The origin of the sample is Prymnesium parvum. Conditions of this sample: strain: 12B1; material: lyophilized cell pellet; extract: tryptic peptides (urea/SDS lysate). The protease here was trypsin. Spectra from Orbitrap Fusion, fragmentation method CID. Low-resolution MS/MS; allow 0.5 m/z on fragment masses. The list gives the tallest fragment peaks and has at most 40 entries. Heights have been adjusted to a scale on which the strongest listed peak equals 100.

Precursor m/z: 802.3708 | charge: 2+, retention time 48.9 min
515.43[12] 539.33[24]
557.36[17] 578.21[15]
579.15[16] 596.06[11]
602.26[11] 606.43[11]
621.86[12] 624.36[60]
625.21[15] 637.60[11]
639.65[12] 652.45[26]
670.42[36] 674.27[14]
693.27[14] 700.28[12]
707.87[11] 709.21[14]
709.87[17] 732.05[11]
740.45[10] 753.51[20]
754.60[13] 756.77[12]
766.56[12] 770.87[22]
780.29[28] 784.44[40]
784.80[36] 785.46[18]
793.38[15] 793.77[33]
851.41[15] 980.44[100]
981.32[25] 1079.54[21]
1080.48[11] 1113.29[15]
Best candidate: GEAGPLVEASDSSAEGK - almost certain
PTMs: none; Formula: C65H106N18O29; Mass error: -6.4 ppm; Matched intensity: 46%; Bond coverage: 6 of 16; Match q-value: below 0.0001; Species: Prymnesium parvum; Observed mass: 1602.727 Da
Identified fragments:
515.43[12](none) 539.33[24](none)
557.36[17](none) 578.21[15](y6+)
579.15[16](none) 596.06[11](none)
602.26[11](none) 606.43[11](b7-H2O+)
621.86[12](none) 624.36[60](b7+)
625.21[15](b7+ isotope) 637.60[11](none)
639.65[12](none) 652.45[26](none)
670.42[36](none) 674.27[14](none)
693.27[14](y7+) 700.28[12](none)
707.87[11](none) 709.21[14](none)
709.87[17](none) 732.05[11](none)
740.45[10](none) 753.51[20](b8+)
754.60[13](b8+ isotope) 756.77[12](none)
766.56[12](none) 770.87[22](none)
780.29[28](y8+) 784.44[40](none)
784.80[36](none) 785.46[18](none)
793.38[15](none) 793.77[33](p-H2O++)
851.41[15](y9+) 980.44[100](y10+)
981.32[25](y10+ isotope) 1079.54[21](y11+)
1080.48[11](y11+ isotope) 1113.29[15](none)